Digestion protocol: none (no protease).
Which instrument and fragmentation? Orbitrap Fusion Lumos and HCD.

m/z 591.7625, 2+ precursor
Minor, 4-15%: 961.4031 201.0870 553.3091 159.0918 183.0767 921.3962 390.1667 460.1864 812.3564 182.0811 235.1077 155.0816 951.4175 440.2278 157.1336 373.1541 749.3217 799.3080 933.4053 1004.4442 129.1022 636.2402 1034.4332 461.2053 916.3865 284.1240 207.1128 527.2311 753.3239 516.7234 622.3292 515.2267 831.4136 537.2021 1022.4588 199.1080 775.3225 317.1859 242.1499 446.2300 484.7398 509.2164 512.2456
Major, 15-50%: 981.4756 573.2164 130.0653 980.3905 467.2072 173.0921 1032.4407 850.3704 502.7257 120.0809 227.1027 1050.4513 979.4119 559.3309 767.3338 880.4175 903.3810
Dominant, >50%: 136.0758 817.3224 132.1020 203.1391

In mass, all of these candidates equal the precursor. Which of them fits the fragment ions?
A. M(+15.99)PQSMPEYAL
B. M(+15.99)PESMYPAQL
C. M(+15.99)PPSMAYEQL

Selected: A, M(+15.99)PQSMPEYAL. Matched b and y ions: 6 for A, 1 for B and 1 for C.

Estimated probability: 99%
Peak assignments: 132.1020 -> y1, 136.0758 -> Y immonium, 203.1391 -> y2, 373.1541 -> b3, 390.1667 -> int. PEY, 460.1864 -> b4, 461.2053 -> int. PEYA, 527.2311 -> b5-64, 573.2164 -> b5-18, 753.3239 -> b7-64, 799.3080 -> b7-18, 817.3224 -> b7, 916.3865 -> b8-64, 921.3962 -> y8-17, 980.3905 -> b8